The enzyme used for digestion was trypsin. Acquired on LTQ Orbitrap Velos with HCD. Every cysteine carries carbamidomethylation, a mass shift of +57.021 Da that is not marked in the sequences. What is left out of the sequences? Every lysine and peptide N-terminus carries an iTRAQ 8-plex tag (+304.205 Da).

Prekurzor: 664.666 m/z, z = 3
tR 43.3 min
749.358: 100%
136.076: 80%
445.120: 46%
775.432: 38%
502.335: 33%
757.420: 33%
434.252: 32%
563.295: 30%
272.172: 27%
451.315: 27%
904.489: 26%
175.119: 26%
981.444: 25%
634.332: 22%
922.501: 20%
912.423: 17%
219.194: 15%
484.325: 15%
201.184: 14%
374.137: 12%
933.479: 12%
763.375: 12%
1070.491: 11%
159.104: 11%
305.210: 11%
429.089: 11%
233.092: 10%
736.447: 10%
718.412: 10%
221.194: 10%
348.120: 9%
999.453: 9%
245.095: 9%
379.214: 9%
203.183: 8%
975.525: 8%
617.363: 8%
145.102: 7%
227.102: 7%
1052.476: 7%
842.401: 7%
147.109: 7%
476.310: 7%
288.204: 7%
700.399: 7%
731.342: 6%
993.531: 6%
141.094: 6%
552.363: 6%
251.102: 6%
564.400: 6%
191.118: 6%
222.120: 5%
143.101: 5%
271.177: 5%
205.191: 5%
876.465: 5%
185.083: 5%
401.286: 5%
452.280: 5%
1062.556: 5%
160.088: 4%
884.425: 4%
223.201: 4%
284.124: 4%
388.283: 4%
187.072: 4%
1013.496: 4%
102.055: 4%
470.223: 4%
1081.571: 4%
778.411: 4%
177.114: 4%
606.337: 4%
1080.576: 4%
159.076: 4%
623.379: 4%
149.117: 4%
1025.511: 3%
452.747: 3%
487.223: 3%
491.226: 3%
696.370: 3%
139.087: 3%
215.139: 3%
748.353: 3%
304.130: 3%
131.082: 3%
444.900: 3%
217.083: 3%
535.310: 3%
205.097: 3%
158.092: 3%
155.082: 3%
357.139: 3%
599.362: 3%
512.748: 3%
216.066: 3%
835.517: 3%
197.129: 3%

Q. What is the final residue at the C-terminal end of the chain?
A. Arginine (R)

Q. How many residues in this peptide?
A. Peptide length = 15 residues.

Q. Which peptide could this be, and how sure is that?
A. EEADYSAFGTDTLIR (99%)

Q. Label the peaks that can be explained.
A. 175.119 is y1, 288.204 is y2, 401.286 is y3, 502.335 is y4, 617.363 is y5, 718.412 is y6, 775.432 is y7, 922.501 is y8, 993.531 is y9, 1080.576 is y10, 434.252 is b1, 563.295 is b2, 634.332 is b3, 749.358 is b4, 912.423 is b5, 999.453 is b6, 1070.491 is b7, 158.092 is y1-NH3, 271.177 is y2-NH3, 484.325 is y4-H2O, 599.362 is y5-H2O, 700.399 is y6-H2O, 757.420 is y7-H2O, 379.214 is y7-H2O++, 904.489 is y8-H2O, 452.747 is y8-H2O++, 975.525 is y9-H2O, 1062.556 is y10-H2O, 731.342 is b4-H2O, 981.444 is b6-H2O, 1052.476 is b7-H2O, 535.310 is a2, 606.337 is a3, 884.425 is a5, 131.082 is int. SA-CO, 159.076 is int. SA, 187.072 is int. AD, 197.129 is int. TL-H2O, 205.097 is int. FG, 215.139 is int. TL, 217.083 is int. TD, 233.092 is int. YS-H2O, 251.102 is int. YS, 102.055 is Imm-E, 136.076 is Imm-Y, 305.210 is cleaved tag, 1081.571 is y10 13C

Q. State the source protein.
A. Par-6 (Partitioning defective 6) homolog beta (C. elegans) (Predicted) (Pard6b, A6JXM9, Rattus norvegicus), residues 97 to 111.